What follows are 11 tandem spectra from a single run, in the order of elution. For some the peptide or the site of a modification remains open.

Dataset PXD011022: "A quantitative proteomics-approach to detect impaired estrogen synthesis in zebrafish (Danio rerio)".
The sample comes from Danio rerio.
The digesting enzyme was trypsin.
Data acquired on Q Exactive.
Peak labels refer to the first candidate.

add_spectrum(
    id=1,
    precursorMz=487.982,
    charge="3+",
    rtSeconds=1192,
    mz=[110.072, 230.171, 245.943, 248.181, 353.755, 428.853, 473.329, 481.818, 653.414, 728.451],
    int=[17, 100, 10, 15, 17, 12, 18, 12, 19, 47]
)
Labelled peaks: {"tag ion": 230.17, "y2": 473.33, "y5": 728.45}
Best candidate: (tmt)-FK(tmt)PSAPK(tmt) 65%
Observed mass: 1460.924 Da

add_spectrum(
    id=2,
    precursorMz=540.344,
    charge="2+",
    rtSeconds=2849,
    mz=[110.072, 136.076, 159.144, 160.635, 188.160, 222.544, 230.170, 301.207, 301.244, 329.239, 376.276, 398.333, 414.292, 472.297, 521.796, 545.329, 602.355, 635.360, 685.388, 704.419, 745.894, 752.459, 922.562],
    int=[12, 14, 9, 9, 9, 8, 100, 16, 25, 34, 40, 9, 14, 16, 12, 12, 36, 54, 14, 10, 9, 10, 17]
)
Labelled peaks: nothing assigned
Best candidate: unknown
Observed mass: 1078.673 Da

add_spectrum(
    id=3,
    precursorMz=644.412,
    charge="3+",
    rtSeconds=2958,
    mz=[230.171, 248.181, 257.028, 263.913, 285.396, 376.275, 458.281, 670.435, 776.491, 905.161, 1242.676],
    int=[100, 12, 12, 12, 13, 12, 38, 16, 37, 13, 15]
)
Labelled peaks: {"tag ion": 230.17, "y1": 376.28, "b2": 458.28, "b4": 670.44, "y5": 776.49}
Best candidate: (tmt)-VEIVQK(tmt)PFGVK(tmt) 90%
Modified residues: a TMT 6/10/11-plex tag on the N-terminus, a TMT 6/10/11-plex tag on K6 and a TMT 6/10/11-plex tag on K11; Protein match: Sucrase-isomaltase, intestinal (si, A0AC58HWA7); Residues: 180-190; Species: Danio rerio; Observed mass: 1930.214 Da

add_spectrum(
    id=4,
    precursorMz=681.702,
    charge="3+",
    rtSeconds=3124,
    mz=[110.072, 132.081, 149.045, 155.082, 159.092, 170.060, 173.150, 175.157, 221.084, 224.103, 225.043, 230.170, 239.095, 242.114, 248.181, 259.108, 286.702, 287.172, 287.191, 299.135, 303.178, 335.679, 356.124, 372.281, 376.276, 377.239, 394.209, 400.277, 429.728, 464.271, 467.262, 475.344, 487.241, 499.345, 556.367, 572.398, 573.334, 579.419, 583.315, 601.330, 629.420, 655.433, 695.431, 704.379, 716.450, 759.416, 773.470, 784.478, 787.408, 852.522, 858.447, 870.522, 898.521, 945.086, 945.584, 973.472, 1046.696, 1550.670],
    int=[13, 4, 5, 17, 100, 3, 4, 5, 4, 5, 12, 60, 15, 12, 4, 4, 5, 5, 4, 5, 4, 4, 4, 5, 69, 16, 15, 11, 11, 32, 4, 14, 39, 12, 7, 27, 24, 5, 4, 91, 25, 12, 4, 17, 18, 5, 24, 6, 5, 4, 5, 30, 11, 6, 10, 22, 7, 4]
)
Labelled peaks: nothing assigned
Best candidate: no peptide assigned
Observed mass: 2042.084 Da

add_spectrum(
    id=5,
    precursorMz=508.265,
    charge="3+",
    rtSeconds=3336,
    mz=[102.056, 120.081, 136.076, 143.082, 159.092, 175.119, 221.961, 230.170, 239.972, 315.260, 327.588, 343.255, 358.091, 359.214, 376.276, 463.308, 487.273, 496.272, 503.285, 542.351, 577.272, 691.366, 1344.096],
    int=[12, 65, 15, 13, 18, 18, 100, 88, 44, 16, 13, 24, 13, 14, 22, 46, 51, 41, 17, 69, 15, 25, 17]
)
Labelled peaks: {"imm. E": 102.06, "imm. W": 159.09, "y1": 175.12, "tag ion": 230.17, "a1": 315.26, "b1": 343.26, "b2": 503.29, "y4": 577.27, "b4": 691.37}
Best candidate: (tmt)-LC(cam)TSLAAEWSR 90%
Modified residues: a TMT 6/10/11-plex tag on the N-terminus and carbamidomethylation on C2; Protein match: 2,4-dienoyl-CoA reductase [(3E)-enoyl-CoA-producing], mitochondrial (decr1, A0A8M1N0E2); Residues: 218-228; Species: Danio rerio; Observed mass: 1521.773 Da

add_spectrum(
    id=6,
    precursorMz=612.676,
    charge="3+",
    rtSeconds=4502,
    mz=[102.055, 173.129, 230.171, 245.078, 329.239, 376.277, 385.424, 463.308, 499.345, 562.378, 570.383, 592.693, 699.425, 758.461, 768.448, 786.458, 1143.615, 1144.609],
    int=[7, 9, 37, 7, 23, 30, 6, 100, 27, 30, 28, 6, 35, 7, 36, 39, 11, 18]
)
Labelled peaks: nothing assigned
Best candidate: none found
Observed mass: 1835.006 Da

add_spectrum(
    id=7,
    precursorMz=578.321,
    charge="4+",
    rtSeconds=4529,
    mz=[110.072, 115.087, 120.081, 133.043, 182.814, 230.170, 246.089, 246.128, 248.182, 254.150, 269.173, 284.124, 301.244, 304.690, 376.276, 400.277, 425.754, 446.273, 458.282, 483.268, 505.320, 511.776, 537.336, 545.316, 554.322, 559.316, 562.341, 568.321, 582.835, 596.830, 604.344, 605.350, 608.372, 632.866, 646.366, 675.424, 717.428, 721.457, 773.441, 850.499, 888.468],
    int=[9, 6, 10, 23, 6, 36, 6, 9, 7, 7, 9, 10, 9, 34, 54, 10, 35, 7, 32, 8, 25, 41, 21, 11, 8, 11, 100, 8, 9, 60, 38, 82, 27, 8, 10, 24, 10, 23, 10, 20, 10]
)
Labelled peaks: nothing assigned
Best candidate: unknown
Observed mass: 2309.255 Da

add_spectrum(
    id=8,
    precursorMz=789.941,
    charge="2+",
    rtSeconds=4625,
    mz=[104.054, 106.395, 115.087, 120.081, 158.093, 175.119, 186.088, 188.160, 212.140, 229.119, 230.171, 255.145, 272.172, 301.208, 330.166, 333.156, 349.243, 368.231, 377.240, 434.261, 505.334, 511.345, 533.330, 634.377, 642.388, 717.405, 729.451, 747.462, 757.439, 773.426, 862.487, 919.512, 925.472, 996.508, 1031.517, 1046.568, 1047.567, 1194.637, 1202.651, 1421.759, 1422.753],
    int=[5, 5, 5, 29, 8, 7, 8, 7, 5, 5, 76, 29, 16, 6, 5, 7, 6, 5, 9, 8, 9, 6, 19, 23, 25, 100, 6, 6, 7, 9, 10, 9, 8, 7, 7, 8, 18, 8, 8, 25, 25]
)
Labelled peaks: nothing assigned
Best candidate: no confident match
Observed mass: 1577.867 Da
Part of the spectrum fits: (tmt)-APLMMEEIEVAPPQEGEIR [z=3] - y1 175.12, b3 511.35, b4 642.39, b5 773.43, y8 925.47, y9 996.51, b7 1031.52

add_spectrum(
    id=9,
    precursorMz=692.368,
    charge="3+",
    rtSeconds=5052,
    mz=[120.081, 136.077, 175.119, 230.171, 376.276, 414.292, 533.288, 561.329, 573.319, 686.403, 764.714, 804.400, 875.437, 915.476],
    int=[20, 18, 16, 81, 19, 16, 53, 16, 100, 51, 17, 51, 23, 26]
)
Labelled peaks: nothing assigned
Best candidate: unidentified
Observed mass: 2074.082 Da
Part of the spectrum fits: (tmt)-GATNINDAVLAGVDMINR [z=3] - y1 175.12, y4 533.29, b4 573.32, b5 686.40, y7 804.40, y8 875.44, b7 915.48

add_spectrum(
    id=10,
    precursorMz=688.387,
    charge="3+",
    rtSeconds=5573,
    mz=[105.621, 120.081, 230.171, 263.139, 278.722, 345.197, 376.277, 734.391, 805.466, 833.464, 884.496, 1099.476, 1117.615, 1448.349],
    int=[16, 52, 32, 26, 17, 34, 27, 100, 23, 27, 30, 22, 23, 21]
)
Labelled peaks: {"imm. F": 120.08, "tag ion": 230.17, "b1": 345.20, "b4": 734.39, "a5": 805.47, "b5": 833.46, "y7": 1117.62}
Best candidate: (tmt)-DLFEVIPFPDK(tmt)ER 90%
Modified residues: a TMT 6/10/11-plex tag on the N-terminus and a TMT 6/10/11-plex tag on K11; Observed mass: 2062.139 Da

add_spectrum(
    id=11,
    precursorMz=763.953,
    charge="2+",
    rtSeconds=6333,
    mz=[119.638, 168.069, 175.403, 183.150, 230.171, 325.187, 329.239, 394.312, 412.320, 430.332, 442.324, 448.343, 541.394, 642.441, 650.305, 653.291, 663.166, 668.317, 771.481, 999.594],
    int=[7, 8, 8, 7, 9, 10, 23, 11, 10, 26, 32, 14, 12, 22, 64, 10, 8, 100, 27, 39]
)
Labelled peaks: nothing assigned
Best candidate: no confident match
Observed mass: 1525.891 Da